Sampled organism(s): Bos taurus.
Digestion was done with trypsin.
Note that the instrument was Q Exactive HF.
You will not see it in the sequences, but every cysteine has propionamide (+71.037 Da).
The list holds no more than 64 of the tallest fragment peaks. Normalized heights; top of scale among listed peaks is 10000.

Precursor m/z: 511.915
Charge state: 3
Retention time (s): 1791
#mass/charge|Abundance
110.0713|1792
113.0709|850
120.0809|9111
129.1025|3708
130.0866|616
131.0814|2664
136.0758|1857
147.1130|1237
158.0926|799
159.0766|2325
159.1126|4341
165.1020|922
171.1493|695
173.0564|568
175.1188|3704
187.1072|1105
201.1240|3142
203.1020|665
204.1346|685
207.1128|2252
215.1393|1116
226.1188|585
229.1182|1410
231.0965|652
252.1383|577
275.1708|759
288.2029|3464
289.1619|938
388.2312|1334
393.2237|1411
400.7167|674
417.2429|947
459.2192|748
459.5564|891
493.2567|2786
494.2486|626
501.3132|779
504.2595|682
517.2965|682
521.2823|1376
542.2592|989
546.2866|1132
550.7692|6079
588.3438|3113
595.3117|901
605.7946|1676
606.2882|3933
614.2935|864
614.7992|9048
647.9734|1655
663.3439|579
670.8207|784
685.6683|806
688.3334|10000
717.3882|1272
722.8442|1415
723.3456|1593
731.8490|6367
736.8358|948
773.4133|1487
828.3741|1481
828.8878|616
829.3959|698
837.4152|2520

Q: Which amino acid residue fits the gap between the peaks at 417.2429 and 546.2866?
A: The two peaks differ by 129.0437; this matches glutamate (E), residue mass 129.0426.

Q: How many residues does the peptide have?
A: Residue count: 13.

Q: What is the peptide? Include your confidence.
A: ASFQDRGPEEELR [firm]

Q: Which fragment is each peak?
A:
  120.0809 immonium F
  131.0814 a2
  158.0926 y1-NH3
  159.0766 b2
  175.1188 y1
  288.2029 y2
  417.2429 y3
  493.2567 y8^2
  542.2592 y9-NH3^2
  546.2866 y4
  550.7692 y9^2
  605.7946 y10-H2O^2
  606.2882 y10-NH3^2
  614.7992 y10^2
  688.3334 y11^2
  722.8442 y12-H2O^2
  723.3456 y12-H2O^2 iso1
  731.8490 y12^2

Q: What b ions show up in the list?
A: b2.